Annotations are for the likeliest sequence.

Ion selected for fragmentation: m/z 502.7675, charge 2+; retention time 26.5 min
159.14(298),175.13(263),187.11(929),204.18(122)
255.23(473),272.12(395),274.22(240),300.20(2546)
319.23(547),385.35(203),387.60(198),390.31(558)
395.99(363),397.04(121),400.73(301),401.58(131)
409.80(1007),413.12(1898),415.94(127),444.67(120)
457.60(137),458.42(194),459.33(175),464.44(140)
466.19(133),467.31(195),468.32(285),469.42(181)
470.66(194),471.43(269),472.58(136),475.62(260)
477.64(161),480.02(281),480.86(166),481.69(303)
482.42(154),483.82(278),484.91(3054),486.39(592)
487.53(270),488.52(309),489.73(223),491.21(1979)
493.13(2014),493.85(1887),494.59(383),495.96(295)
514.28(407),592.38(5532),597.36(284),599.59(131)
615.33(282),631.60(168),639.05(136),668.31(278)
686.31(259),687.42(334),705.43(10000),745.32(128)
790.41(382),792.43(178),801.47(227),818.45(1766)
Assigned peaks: y3+ at 319.23, y4+ at 390.31, y5+ at 491.21, y6+ at 592.38, y7+ at 705.43, y8+ at 818.45, y8++ at 409.80, b2+ at 187.11, b3+ at 300.20, b4+ at 413.12, b5+ at 514.28, b6+ at 615.33, b7+ at 686.31, y7-H2O+ at 687.42, b6-H2O+ at 597.36, b7-H2O+ at 668.31, a2+ at 159.14, a3+ at 272.12, a4+ at 385.35, precursor-H2O++ at 493.85
Likeliest peptide: DAIITTADGK, almost certain, 99%
Molecular formula: C42H73N11O17
Monoisotopic mass: 1003.5186 Da
Mass error: +1.8 ppm
Bond coverage: 6 of 9
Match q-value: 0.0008
Neutral mass: 1003.520 Da
Residues whose order the peaks leave open: D1-A2, D8-K10

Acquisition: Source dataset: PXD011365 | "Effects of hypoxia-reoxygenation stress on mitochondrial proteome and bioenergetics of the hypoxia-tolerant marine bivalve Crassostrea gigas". This one is from Magallana gigas. Sample details: material: gill mitochondria. Protein digestion was performed with trypsin. For these spectra the fragmentation method was CID. MS2 resolution: low (0.5 m/z tolerance).